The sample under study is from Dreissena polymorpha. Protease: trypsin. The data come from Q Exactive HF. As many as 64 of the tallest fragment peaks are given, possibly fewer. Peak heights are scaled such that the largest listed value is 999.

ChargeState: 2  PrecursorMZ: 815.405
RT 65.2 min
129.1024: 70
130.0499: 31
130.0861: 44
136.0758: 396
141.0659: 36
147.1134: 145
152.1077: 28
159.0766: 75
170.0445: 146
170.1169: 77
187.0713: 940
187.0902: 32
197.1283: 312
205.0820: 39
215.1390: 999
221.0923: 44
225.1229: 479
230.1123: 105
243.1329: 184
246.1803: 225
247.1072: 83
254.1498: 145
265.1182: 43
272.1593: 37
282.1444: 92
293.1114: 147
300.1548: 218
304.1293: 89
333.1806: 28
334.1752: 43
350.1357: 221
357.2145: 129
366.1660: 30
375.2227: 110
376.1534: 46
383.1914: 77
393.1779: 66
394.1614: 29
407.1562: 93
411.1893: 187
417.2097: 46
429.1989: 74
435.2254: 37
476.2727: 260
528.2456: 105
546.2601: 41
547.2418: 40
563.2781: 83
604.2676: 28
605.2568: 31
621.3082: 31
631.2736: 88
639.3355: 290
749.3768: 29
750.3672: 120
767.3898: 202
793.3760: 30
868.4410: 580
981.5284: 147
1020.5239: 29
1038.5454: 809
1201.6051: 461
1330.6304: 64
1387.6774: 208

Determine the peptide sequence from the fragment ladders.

The precursor at m/z 815.405 with charge 2+ has a neutral mass of 1628.795 Da.

The y ions, taken from the C-terminus, build up from water plus a proton (19.018):
y1 147.1134: +128.0956 = K
y2 246.1803: +99.0669 = V
y3 375.2227: +129.0424 = E
y4 476.2727: +101.0500 = T
y5 639.3355: +163.0628 = Y
y6 767.3898: +128.0543 = Q
y7 868.4410: +101.0512 = T
y8 981.5284: +113.0874 = L/I
y9 1038.5454: +57.0170 = G
y10 1201.6051: +163.0597 = Y
y11 1330.6304: +129.0253 = E
Subtracting the last y ion from MH+: 299.17 = a gap that could be L/I + W

b series from the N-terminal end, starting value H+ (1.007):
b2 243.1329: +242.1256 = a gap that could be E + L/I, or K + N
b3 300.1548: +57.0219 = G
b4 429.1989: +129.0441 = E

Together the steps give [242.1256 Da]GEYGLTQYTEVK, with each open stretch written as its mass. Mass does not tell L from I, so L stands for either.

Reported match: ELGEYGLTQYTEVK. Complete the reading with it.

242.1256 Da is EL, whose residues add up to 242.127.
The peptide's calculated mass is 1628.793 Da.

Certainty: 99%
Identified fragments: 215.14 -> a2; 187.07 -> int. GE; 1038.55 -> y9; 868.44 -> y7; 225.12 -> b2-18; 1201.61 -> y10; 136.08 -> immonium Y; 639.34 -> y5; 476.27 -> y4; 246.18 -> y2; 350.14 -> int. GEY; 300.15 -> b3; 1387.68 -> y12; 767.39 -> y6; 411.19 -> b4-18; 243.13 -> b2; 293.11 -> int. EY; 981.53 -> y8; 147.11 -> y1; 357.21 -> y3-18; 750.37 -> y6-17; 375.22 -> y3; 230.11 -> int. TQ; 407.16 -> int. GEYG; 282.14 -> b3-18; 631.27 -> b6-18; 247.11 -> int. YT-18; 159.08 -> int. GE-28; 429.20 -> b4; 129.10 -> y1-18; 393.18 -> int. TQY; 1330.63 -> y11; 130.09 -> y1-17; 221.09 -> int. YG; 334.18 -> int. YGL; 265.12 -> int. YT; 272.16 -> a3; 435.23 -> int. YGLT; 1020.52 -> y9-18; 394.16 -> int. YTE; 749.38 -> y6-18